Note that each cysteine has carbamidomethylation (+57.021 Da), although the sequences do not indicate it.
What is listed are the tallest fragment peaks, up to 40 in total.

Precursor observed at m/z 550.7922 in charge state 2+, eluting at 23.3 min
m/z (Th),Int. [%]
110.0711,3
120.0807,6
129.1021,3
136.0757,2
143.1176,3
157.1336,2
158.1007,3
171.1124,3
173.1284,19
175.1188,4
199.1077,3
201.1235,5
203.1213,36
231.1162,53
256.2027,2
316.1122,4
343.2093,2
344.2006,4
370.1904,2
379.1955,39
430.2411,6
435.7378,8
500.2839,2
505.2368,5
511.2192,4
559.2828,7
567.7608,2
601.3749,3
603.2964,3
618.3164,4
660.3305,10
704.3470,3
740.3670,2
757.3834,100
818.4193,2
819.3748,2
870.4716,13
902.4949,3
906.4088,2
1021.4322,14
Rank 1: MVIPTESPAR
Confidence in the match: secure
Monoisotopic mass: 1099.5696 Da
Precursor mass error: +0.2 ppm
Intensity explained: 75%
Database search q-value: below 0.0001
Measured neutral mass: 1099.570 Da
Assignments: 171.1124 [internal PT-CO], 175.1188 [y(1)], 199.1077 [internal PT], 203.1213 [a(2)], 231.1162 [b(2)], 343.2093 [y(3)], 344.2006 [b(3)], 370.1904 [y(7)-H2O++], 379.1955 [y(7)++], 430.2411 [y(4)], 435.7378 [y(8)++], 559.2828 [y(5)], 660.3305 [y(6)], 740.3670 [b(7)-H2O], 757.3834 [y(7)], 870.4716 [y(8)]

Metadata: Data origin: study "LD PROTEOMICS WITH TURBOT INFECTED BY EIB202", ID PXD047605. Organism(s): Scophthalmus maximus. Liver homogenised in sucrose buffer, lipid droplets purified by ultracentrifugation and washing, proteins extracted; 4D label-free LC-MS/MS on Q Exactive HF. Recorded for this sample: material: liver lipid droplets; time: 48 hours post-injection; treatment: PBS injection (control). Proteins were subjected to digestion with trypsin. Spectra from Q Exactive HF, fragmentation method HCD.